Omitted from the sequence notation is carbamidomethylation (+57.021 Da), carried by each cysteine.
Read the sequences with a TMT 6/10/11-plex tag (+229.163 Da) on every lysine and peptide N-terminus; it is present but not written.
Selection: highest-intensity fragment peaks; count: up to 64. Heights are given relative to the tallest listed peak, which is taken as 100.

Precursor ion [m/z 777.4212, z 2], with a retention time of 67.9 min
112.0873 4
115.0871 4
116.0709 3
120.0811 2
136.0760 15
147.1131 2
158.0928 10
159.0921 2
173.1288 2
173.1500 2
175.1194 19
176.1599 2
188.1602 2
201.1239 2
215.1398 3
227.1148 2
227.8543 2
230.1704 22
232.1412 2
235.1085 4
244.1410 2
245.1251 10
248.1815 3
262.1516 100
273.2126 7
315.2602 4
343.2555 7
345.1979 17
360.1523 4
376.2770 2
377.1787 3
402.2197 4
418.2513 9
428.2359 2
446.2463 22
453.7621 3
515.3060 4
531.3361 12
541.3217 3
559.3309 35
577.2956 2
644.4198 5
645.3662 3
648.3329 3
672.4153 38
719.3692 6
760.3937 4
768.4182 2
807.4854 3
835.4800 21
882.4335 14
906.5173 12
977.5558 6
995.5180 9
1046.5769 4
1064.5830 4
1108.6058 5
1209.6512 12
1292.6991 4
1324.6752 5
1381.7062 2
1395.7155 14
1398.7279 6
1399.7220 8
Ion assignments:
175.1194 y1 +R
262.1516 y2 +S
377.1787 y3 +D
577.2956 y5 +SI
648.3329 y6 +A
719.3692 y7 +A
882.4335 y8 +Y
995.5180 y9 +I
1108.6058 y10 +L
1209.6512 y11 +T
345.1979 b1 +D
446.2463 b2 +T
559.3309 b3 +L
672.4153 b4 +I
835.4800 b5 +Y
906.5173 b6 +A
977.5558 b7 +A
1064.5830 b8 +S
1292.6991 b10 +ID
158.0928 y1-NH3
244.1410 y2-H2O
245.1251 y2-NH3
360.1523 y3-NH3
428.2359 b2-H2O
541.3217 b3-H2O
1046.5769 b8-H2O
418.2513 a2
531.3361 a3
644.4198 a4
807.4854 a5
768.4182 prec-H2O 2+
173.1288 internal-SI-CO
201.1239 internal-SI
215.1398 internal-TL
235.1085 internal-YA
112.0873 immonium R-NH3
136.0760 immonium Y
230.1704 cleaved tag
Assignment: DTLIYAASIDSR - confident, 99%
Modifications: only the fixed ones
Molecular formula: C65[13C]4H113N16[15N]O23
Bond coverage: 11 of 11
Precursor neutral mass: 1552.828 Da
Order not fixed by the main ion series: none

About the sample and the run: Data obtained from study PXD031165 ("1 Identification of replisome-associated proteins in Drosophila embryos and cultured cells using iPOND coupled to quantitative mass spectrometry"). This sample is of Drosophila melanogaster origin. Experimental condition: extract: iPOND streptavidin pull-down of EdU-labelled nascent chromatin; multiplexed conditions: EdU pulse and thymidine chase replicates. The digest was prepared with trypsin. Tandem mass spectra were obtained by HCD.